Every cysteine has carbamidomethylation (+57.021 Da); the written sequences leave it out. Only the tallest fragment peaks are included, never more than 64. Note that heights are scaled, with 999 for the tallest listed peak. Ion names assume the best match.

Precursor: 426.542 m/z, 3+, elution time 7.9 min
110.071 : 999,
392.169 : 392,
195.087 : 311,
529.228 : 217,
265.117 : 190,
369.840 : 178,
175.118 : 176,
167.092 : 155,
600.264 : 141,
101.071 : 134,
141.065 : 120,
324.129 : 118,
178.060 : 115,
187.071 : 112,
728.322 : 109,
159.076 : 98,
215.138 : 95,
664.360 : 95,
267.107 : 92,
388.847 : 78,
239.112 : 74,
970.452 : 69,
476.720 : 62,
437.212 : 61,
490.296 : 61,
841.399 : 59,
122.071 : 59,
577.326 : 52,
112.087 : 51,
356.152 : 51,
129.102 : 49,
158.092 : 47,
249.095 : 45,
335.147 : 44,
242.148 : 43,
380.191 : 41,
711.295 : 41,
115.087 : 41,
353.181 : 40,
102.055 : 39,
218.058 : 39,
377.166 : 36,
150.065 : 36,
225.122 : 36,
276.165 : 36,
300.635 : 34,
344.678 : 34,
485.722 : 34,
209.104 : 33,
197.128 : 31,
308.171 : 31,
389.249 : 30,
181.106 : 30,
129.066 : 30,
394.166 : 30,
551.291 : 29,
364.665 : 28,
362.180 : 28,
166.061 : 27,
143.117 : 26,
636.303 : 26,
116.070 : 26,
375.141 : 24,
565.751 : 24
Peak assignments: 175.118: y1; 335.147: y2; 392.169: y3; 529.228: y4; 265.117: y4^2; 600.264: y5; 300.635: y5^2; 728.322: y6; 364.665: y6^2; 841.399: y7; 970.452: y8; 485.722: y8^2; 369.840: y9^3; 388.847: y10^3; 308.171: b3; 437.212: b4; 158.092: y1-17; 375.141: y3-17; 711.295: y6-17; 356.152: y6-17^2; 476.720: y8-18^2; 143.117: a2; 167.092: int GH-28; 181.106: int AH-28; 195.087: int GH; 209.104: int AH; 218.058: int GC; 239.112: int HE-28; 242.148: int LQ; 249.095: int HE-18; 267.107: int HE; 324.129: int GHE; 362.180: int HEL-18; 380.191: int HEL; 101.071: imm(Q); 102.055: imm(E); 110.071: imm(H); 112.087: imm(R-17)
Rank 1: LGHELQAHGCR [99%]
PTMs: only the fixed ones; Formula: C52H84N20O16S; Explained intensity: 76%; Backbone bonds with an ion: 10 of 10; Order not shown by the fragments: none

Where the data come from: The proteins were cleaved with trypsin. Instrument: Q Exactive HF; fragmentation: HCD.